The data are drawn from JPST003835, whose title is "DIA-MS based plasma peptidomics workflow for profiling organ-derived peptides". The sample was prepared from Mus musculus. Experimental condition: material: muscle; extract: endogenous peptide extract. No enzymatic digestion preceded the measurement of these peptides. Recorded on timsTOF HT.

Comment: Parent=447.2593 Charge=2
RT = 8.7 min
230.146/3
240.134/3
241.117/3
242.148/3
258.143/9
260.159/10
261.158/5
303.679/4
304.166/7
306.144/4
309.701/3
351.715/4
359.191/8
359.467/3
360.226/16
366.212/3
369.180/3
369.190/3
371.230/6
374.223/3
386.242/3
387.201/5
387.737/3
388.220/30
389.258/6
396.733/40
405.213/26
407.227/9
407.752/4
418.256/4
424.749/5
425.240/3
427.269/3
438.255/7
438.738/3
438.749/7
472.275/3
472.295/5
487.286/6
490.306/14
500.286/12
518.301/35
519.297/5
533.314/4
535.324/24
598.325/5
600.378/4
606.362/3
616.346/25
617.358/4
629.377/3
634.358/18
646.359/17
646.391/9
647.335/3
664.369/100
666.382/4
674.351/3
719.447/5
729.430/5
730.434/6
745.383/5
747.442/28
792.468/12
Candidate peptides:
1. TKEKFLQ (confidence 0.90)
Chemical formula: C41H68N10O12
Calculated monoisotopic mass: 892.5018 Da
Error: +2.5 ppm
Share of listed intensity explained: 72%
Neutral mass: 892.504 Da
Order not shown by the fragments: none
Fragment annotation: 230.146 is b2, 240.134 is int(KE-H2O), 242.148 is y2-H2O, 258.143 is int(KE), 260.159 is y2, 261.158 is int(FL), 359.191 is b3, 374.223 is b6(2+), 387.201 is int(EKF-H2O), 388.220 is y6-NH3(2+), 396.733 is y6(2+), 405.213 is int(EKF), 407.227 is y3, 438.255 is p-H2O(2+), 438.749 is p-NH3(2+), 487.286 is b4, 518.301 is y4-NH3, 535.324 is y4, 606.362 is a5, 616.346 is b5-H2O, 634.358 is b5, 646.359 is y5-H2O, 647.335 is y5-NH3, 664.369 is y5, 719.447 is a6, 729.430 is b6-H2O, 747.442 is b6, 792.468 is y6